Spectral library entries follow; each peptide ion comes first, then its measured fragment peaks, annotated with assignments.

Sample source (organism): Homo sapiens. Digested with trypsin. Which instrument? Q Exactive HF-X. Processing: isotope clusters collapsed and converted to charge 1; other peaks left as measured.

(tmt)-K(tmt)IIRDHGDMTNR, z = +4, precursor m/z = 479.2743
110.071 : 45% "immonium H"
112.087 : 13% "immonium R-NH3"
158.093 : 9% "y(1)-NH3"
175.119 : 42% "y(1)"
214.889 : 10%
230.171 : 41% "intact tag"
272.136 : 9% "y(2)-NH3"
390.210 : 12% "y(3)"
521.251 : 40% "y(4)"
559.435 : 13% "a(1)"
587.429 : 10% "b(1)"
636.278 : 10% "y(5)"
693.300 : 28% "y(6)"
700.513 : 9% "b(2)"
830.359 : 26% "y(7)"
952.672 : 6% "b(4)-NH3"
969.699 : 6% "b(4)"
1012.742 : 25%
1067.701 : 52% "b(5)-NH3"
1084.727 : 30% "b(5)"
1116.681 : 6%
1158.753 : 9%
1176.764 : 28%
1204.759 : 8% "b(6)-NH3"
1236.708 : 19%
1239.717 : 11%
1321.848 : 14%
1376.809 : 42% "b(8)-NH3"
1393.835 : 100% "b(8)"
1524.874 : 10% "b(9)"
1599.831 : 10%
1607.912 : 12% "b(10)-H2O"
1739.933 : 32%
1756.953 : 66%
1759.962 : 34%
1879.037 : 6%
1897.054 : 36%
1914.078 : 94% "precursor"
1914.179 : 7%
2236.365 : 6%
P(correct): 99%

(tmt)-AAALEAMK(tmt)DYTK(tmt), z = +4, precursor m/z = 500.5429
101.071 : 5%
102.055 : 24% "immonium E"
104.053 : 10% "immonium M"
110.072 : 12%
120.081 : 11%
136.076 : 28% "immonium Y"
175.119 : 15%
230.171 : 74% "intact tag"
248.182 : 10%
251.104 : 5%
301.209 : 11% "b(1)"
330.272 : 6%
344.250 : 5% "a(2)"
361.212 : 6%
367.230 : 5%
372.246 : 35% "b(2)"
376.277 : 32% "y(1)"
386.261 : 7%
415.288 : 14% "a(3)"
443.283 : 100% "b(3)"
473.293 : 9% "int K(tmt)D"
474.296 : 17%
477.325 : 39% "y(2)"
528.372 : 6% "a(4)"
556.368 : 47% "b(4)"
587.381 : 15%
604.334 : 9% "int MK(tmt)D"
640.389 : 13% "y(3)"
675.372 : 9% "int AMK(tmt)D"
685.411 : 38% "b(5)"
742.516 : 9%
755.417 : 5% "y(4)"
1112.675 : 26% "y(5)"
1244.719 : 20%
1315.756 : 21%
1359.776 : 13% "b(9)"
1426.789 : 7%
1443.796 : 6% "y(8)"
1845.153 : 6%
2000.272 : 9%
P(correct): 99%